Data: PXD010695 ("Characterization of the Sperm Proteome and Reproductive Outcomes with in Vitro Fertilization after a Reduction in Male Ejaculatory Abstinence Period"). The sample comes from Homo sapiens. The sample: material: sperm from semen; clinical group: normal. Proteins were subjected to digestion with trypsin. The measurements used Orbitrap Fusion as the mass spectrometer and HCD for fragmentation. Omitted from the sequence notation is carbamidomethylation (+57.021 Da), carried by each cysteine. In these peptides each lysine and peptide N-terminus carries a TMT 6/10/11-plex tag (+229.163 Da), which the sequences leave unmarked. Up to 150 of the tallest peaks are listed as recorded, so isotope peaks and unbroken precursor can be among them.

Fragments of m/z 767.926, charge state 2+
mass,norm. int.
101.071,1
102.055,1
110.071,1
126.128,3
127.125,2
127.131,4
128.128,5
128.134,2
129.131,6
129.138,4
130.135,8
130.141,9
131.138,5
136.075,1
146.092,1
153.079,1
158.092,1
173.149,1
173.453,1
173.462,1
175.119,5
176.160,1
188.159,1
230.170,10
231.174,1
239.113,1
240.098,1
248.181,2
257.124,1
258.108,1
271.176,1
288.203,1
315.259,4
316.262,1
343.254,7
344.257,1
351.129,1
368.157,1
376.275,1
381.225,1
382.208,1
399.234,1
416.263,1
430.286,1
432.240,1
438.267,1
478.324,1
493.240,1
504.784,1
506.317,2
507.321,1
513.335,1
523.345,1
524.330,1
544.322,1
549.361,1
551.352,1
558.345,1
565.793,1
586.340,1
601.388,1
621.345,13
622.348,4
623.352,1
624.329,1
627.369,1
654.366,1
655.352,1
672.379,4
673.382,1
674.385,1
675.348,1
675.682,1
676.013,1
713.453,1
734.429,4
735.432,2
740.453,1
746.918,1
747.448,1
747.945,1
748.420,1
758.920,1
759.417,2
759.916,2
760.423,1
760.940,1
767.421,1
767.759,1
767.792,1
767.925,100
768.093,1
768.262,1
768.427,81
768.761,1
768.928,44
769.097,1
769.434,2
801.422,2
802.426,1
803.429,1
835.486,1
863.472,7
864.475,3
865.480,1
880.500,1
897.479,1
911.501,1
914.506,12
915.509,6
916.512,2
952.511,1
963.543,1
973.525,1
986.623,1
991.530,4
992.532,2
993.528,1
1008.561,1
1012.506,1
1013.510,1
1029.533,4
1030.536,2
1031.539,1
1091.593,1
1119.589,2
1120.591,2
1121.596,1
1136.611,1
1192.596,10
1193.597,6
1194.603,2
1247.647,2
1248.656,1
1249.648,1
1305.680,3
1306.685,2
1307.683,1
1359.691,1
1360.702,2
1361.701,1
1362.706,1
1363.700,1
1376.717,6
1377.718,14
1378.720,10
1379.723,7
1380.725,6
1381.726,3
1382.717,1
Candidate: LYDIEQQQIR, secure, 99%
PTMs: only the fixed ones | Chemical formula: C65[13C]4H112N17[15N]O21 | Calculated mass: 1533.8354 Da | Cleavages seen: 9 of 9 | Protein: Lambda-crystallin homolog (CRYL1, Q9Y2S2) | Protein positions: 34-43 | Stretches of unproven order: none
Assignments: 101.071 = imm Q | 102.055 = imm E | 126.128 = reporter ion | 127.125 = reporter ion | 127.131 = reporter ion | 128.128 = reporter ion | 128.134 = reporter ion | 129.131 = reporter ion | 129.138 = reporter ion | 130.135 = reporter ion | 130.141 = reporter ion | 131.138 = reporter ion | 136.075 = imm Y | 158.092 = y1-NH3 | 175.119 = y1 | 230.170 = intact tag | 231.174 = intact tag iso1 | 240.098 = int(EQ-H2O) | 257.124 = int(QQ) | 258.108 = int(EQ) | 271.176 = y2-NH3 | 288.203 = y2 | 315.259 = a1 | 316.262 = a1 iso1 | 343.254 = b1 | 344.257 = b1 iso1 | 399.234 = y3-NH3 | 416.263 = y3 | 478.324 = a2 | 506.317 = b2 | 507.321 = b2 iso1 | 544.322 = y4 | 621.345 = b3 | 622.348 = b3 iso1 | 623.352 = b3 iso2 | 655.352 = y5-NH3 | 672.379 = y5 | 673.382 = y5 iso1 | 674.385 = y5 iso2 | 734.429 = b4 | 735.432 = b4 iso1 | 758.920 = prec-H2O²⁺ | 759.417 = prec-NH3²⁺ | 759.916 = prec-NH3²⁺ iso1 | 760.423 = prec-NH3²⁺ iso2 | 767.925 = prec²⁺ | 768.427 = prec²⁺ iso1 | 768.928 = prec²⁺ iso2 | 769.434 = prec²⁺ iso3 | 801.422 = y6 | 802.426 = y6 iso1 | 803.429 = y6 iso2 | 863.472 = b5 | 864.475 = b5 iso1 | 865.480 = b5 iso2 | 897.479 = y7-NH3 | 914.506 = y7 | 915.509 = y7 iso1 | 916.512 = y7 iso2 | 973.525 = b6-H2O | 991.530 = b6 | 992.532 = b6 iso1 | 993.528 = b6 iso2 | 1012.506 = y8-NH3 | 1013.510 = y8-NH3 iso1 | 1029.533 = y8 | 1030.536 = y8 iso1 | 1031.539 = y8 iso2 | 1091.593 = a7 | 1119.589 = b7 | 1120.591 = b7 iso1 | 1121.596 = b7 iso2 | 1192.596 = y9 | 1193.597 = y9 iso1 | 1194.603 = y9 iso2 | 1247.647 = b8 | 1248.656 = b8 iso1